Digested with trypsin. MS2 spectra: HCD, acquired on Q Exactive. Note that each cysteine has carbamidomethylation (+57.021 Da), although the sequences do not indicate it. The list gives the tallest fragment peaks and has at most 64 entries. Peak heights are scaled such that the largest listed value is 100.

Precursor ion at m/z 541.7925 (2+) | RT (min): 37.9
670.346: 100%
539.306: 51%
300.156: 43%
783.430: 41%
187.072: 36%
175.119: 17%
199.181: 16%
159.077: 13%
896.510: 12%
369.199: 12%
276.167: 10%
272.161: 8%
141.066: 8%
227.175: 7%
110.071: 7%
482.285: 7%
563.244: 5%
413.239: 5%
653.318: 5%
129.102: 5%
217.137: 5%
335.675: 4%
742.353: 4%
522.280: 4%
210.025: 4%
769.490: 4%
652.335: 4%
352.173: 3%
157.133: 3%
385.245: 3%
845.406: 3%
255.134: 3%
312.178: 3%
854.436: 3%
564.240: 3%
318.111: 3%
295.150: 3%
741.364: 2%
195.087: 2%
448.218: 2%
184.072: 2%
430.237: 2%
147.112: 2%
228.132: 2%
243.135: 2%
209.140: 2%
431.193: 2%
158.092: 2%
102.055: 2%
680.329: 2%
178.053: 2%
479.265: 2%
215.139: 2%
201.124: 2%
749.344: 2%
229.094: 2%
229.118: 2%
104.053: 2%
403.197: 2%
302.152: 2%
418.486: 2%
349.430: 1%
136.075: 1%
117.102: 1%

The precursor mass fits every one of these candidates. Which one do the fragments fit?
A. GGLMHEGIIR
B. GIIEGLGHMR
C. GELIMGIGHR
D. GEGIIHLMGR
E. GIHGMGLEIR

C = GELIMGIGHR. Looking at matched b and y ions, we get 2 for A, 4 for B, 12 for C, 3 for D and 1 for E.

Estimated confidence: almost certain, 99%
Ion assignments:
y6 670.346
y5 539.306
b3 300.156
y7 783.430
b2 187.072
y1 175.119
internal LI-CO 199.181
a2 159.077
y8 896.510
y3 369.199
a3 272.161
internal LI 227.175
imm H 110.071
y4 482.285
b4 413.239
y6-NH3 653.318
y6²⁺ 335.675
y5-NH3 522.280
y3-NH3 352.173
a4 385.245
y2 312.178
y2-NH3 295.150
internal GH 195.087
internal GIG 228.132
internal EL 243.135
y1-NH3 158.092
imm E 102.055
internal EL-CO 215.139
imm M 104.053
internal IMG 302.152